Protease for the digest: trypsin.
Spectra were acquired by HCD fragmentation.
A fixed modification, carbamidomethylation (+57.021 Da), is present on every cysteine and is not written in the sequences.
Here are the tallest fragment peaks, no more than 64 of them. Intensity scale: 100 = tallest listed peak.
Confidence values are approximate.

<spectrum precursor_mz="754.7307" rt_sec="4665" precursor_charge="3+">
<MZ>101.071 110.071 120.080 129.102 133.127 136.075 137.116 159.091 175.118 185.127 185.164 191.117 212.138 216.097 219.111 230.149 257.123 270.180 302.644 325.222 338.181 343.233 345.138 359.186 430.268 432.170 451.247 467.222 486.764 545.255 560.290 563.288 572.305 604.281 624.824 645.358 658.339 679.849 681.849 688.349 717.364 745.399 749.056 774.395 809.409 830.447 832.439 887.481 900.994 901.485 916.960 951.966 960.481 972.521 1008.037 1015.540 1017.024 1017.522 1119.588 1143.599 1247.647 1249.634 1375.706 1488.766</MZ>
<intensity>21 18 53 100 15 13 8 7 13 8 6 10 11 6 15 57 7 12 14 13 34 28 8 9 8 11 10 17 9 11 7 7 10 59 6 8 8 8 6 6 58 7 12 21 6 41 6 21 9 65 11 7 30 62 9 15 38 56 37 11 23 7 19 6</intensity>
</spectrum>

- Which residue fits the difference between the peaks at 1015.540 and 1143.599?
  The gap equals 128.059 and corresponds to glutamine (Q), which has a residue mass of 128.059.

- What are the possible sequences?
  TKLSSQEIQQFAALLHEYR, probability 99%

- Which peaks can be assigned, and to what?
    101.071 Imm-Q
  110.071 Imm-H
  120.080 Imm-F
  136.075 Imm-Y
  175.118 y1+
  185.127 internal-AL
  191.117 internal-FA-CO
  212.138 b2-H2O+
  216.097 internal-SQ
  219.111 internal-FA
  230.149 b2+
  257.123 internal-QQ
  302.644 y4++
  325.222 b3-H2O+
  338.181 y2+
  343.233 b3+
  345.138 internal-SQE
  359.186 y5++
  430.268 b4+
  432.170 internal-SSQE
  451.247 y7++
  467.222 y3+
  486.764 y8++
  572.305 b10++
  604.281 y4+
  645.358 b6+
  679.849 y11-NH3++
  717.364 y5+
  749.056 prec-NH3+++
  774.395 b7+
  830.447 y6+
  887.481 b8+
  901.485 y7+
  916.960 y15++
  951.966 y16-NH3++
  960.481 y16++
  972.521 y8+
  1015.540 b9+
  1017.024 y17++
  1017.522 y17++ isotope
  1119.588 y9+
  1143.599 b10+
  1247.647 y10+
  1375.706 y11+

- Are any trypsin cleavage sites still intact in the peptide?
  Missed after K2; count 1.

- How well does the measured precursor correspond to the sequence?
  The theoretical value, m/z 754.7341, yields a relative error of -4.5 ppm.